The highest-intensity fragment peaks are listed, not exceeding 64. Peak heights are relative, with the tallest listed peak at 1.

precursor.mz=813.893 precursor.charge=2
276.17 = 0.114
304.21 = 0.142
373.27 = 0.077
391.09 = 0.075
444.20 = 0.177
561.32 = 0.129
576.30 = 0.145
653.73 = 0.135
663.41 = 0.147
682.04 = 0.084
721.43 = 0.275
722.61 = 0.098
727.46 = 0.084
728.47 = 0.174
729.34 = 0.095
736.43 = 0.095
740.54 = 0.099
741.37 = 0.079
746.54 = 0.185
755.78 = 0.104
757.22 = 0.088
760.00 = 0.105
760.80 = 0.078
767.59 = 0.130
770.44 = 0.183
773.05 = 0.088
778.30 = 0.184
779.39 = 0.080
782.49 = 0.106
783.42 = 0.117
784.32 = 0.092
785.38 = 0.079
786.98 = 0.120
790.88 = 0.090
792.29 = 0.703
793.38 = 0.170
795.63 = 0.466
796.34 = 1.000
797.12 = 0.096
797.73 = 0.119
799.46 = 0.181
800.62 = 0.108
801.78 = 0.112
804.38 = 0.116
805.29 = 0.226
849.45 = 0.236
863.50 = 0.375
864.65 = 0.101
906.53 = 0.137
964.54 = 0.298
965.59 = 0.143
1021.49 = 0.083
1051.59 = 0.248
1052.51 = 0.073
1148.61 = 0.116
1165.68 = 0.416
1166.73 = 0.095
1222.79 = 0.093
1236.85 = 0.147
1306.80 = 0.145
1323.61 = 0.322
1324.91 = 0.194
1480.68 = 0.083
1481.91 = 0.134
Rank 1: (cam)-VFSANSTAAC(cam)TELAK
P(correct): 0.70
Other candidates: other, probability 0.30
Neutral mass: 1625.771 Da
What each peak is: 792.29 is y7, 1165.68 is y11, 863.50 is y8, 1323.61 is y13, 964.54 is y9, 721.43 is y6, 1051.59 is y10, 444.20 is b4-H2O, 793.38 is y7 isotope, 663.41 is b6, 576.30 is b5, 965.59 is y9 isotope, 304.21 is b2, 906.53 is b9, 561.32 is y5, 1148.61 is y11-NH3, 276.17 is a2, 864.65 is y8 isotope, 722.61 is y6 isotope, 1166.73 is y11 isotope, 1480.68 is b14, 373.27 is b3-H2O, 391.09 is b3, 1052.51 is y10 isotope

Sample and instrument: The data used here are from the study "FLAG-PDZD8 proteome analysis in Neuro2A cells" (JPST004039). Sample: Mus musculus. Experimental condition: strain: Neuro2A; material: cells; extract: anti-FLAG immunoprecipitate. The proteins had been digested by trypsin. MS/MS acquired on LTQ Orbitrap. MS2 resolution: low (0.5 m/z tolerance).